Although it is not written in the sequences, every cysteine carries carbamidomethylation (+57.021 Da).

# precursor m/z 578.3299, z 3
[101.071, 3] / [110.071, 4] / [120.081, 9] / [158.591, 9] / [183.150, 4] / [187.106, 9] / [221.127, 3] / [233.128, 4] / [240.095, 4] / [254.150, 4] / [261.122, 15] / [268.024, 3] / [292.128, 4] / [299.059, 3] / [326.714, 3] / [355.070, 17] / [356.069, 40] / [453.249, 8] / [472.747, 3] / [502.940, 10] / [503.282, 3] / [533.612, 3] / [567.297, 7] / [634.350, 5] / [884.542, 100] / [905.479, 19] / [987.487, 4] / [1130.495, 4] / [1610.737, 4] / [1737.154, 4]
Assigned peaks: 567.297 -> y5; 905.479 -> y8; 453.249 -> y8++; 502.940 -> y13+++; 101.071 -> Q immonium; 110.071 -> H immonium
Best candidate: ILPYLDIPLQHASPR
P(correct): 0.60
Lower-ranked matches: none close
Neutral mass: 1731.968 Da

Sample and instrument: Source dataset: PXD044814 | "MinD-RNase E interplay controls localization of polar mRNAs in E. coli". Species sampled: Escherichia coli. Minicells purified and lysed; anti-GFP pull-down of MS2-GFP-bound mRNA-protein complexes; on-bead trypsin digestion, C18 stage tips; nano-UPLC (Easy-nLC1000) 240-min gradient on Q Exactive Plus, HCD; MaxQuant/Perseus analysis. Conditions of this sample: strain: chi1488 (minicell-producing); material: minicells (cell poles); extract: anti-GFP pull-down of MS2-GFP-bound RNA, on-bead tryptic digest. Enzymatic digestion was performed using trypsin. Note that the instrument was Q Exactive Plus. Multiply charged fragments may be listed at their singly charged m/z, since the data were charge-deconvoluted.